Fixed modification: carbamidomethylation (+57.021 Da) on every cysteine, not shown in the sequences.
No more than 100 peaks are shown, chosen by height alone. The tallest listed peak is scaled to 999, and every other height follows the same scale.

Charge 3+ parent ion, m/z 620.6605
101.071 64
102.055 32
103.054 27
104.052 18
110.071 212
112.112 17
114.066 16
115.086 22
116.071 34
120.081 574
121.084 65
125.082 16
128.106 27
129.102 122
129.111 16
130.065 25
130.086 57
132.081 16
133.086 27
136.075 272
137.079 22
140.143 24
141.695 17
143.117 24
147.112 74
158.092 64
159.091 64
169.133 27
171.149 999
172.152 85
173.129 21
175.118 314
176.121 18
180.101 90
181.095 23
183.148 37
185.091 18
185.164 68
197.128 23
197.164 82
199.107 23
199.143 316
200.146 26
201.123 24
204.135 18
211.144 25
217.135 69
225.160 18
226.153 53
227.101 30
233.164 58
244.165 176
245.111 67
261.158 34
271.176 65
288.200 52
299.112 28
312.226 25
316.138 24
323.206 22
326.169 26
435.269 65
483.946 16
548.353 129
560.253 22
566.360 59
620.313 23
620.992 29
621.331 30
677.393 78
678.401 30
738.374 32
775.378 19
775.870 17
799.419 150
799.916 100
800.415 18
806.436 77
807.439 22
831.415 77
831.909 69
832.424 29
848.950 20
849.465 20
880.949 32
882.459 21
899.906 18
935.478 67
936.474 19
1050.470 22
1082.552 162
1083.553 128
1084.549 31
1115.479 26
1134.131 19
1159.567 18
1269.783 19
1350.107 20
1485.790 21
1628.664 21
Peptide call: VVLM(+15.99)YRFEEELFLR, 99%
Modifications: oxidation on M4
Elemental formula: C87H134N20O23S
Mass error: -2.9 ppm
Bonds covered: 11 of 13
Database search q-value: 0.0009
Fragment matches: imm(E) = 102.055, imm(M) = 104.052, imm(F) = 120.081, imm(F) iso1 = 121.084, imm(Y) = 136.075, imm(Y) iso1 = 137.079, y1-17 = 158.092, a2 = 171.149, a2 iso1 = 172.152, y1 = 175.118, y1 iso1 = 176.121, b2 = 199.143, b2 iso1 = 200.146, int LF-28 = 233.164, int LF = 261.158, y2-17 = 271.176, y2 = 288.200, b3 = 312.226, y3 = 435.269, y4 = 548.353, y5 = 677.393, y5 iso1 = 678.401, y12-64^2+ = 799.419, y12-64^2+ iso1 = 799.916, y12-64^2+ iso2 = 800.415, y6 = 806.436, y6 iso1 = 807.439, y12^2+ = 831.415, y13-64^2+ = 848.950, y13^2+ = 880.949, y7 = 935.478, y7 iso1 = 936.474, y8 = 1082.552, y8 iso1 = 1083.553, y8 iso2 = 1084.549

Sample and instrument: The protease used was trypsin. The mass spectrometer used was Q Exactive, with HCD as the fragmentation method.